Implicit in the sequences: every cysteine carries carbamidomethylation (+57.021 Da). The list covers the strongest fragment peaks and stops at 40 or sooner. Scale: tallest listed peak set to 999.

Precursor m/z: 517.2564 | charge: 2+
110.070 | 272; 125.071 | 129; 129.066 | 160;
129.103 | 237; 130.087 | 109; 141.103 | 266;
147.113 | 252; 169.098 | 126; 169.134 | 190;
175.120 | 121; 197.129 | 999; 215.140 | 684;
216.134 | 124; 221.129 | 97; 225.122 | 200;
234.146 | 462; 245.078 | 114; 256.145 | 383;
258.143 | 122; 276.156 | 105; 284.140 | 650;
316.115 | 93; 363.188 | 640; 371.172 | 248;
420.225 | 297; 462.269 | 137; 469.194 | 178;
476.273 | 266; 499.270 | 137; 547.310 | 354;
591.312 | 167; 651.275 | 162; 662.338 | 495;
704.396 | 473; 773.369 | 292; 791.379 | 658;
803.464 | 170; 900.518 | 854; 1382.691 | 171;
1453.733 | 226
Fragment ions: y1 +K (147.11); y2 +E (276.16); y3 +S (363.19); y4 +L (476.27); y5 +A (547.31); y6 +D (662.34); y7 +E (791.38); y1-H2O (129.10); y1-NH3 (130.09); y2-H2O (258.14); y7-H2O (773.37); b2-H2O (225.12); b4-H2O (469.19); a2 (215.14); int EDA (316.12)
Proposed peptide: EIEDALSEK, 0.99
Modifications: none | Chemical formula: C43H72N10O19 | Theoretical neutral mass: 1032.4975 Da | Precursor mass error: +0.7 ppm | Backbone bonds with an ion: 7 of 8 | Protein: ATP-dependent Clp protease ATP-binding subunit ClpC1 (clpC4, A0ABY3Z1N9) | Location: 777-785

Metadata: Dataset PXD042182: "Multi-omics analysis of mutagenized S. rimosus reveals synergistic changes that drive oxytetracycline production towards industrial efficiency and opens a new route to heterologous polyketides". Sample species: Streptomyces rimosus subsp. rimosus. Experimental condition: material: cells. Enzyme: trypsin. The instrument in this experiment was Q Exactive HF. Processing: isotope clusters collapsed and converted to charge 1; other peaks left as measured.